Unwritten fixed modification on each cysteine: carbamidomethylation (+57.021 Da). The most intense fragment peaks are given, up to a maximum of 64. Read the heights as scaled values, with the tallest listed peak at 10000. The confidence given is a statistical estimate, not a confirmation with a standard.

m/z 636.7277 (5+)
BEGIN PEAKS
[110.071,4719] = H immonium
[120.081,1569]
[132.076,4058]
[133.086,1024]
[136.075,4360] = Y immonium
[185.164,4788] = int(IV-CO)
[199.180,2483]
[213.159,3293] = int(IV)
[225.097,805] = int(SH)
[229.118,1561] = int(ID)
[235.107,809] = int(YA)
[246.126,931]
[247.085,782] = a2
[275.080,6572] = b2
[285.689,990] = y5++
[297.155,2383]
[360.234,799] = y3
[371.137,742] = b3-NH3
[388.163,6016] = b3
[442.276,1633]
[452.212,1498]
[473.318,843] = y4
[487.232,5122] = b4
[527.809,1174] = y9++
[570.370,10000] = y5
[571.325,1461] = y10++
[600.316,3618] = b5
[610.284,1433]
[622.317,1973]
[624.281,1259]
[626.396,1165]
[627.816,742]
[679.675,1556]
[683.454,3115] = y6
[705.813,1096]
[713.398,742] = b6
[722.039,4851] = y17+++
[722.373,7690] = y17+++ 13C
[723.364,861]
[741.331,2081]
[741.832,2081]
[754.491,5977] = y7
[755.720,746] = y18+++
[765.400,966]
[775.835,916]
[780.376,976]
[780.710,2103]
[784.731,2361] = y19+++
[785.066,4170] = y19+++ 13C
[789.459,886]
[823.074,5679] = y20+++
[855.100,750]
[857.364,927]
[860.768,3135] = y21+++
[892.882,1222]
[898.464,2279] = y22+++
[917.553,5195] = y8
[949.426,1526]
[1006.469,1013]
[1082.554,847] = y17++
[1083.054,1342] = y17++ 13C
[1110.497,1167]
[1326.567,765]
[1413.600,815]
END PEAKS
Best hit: NCIVLIDSTPYRQWYESHYALPLGRK, 99%
PTMs: only the fixed ones; Error: -0.0 ppm; Matched intensity: 71%; Backbone bonds with an ion: 16 of 25; Taxon: Homo sapiens; Neutral mass: 3178.602 Da; Residues whose order the peaks leave open: N1-C2, P10-E16, G24-K26

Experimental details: The sample comes from Homo sapiens. Experimental condition: strain: HEK293; material: cells; method: SILAC labelling; fraction: 12. enzyme=trypsin. Ion dissociation was performed by HCD.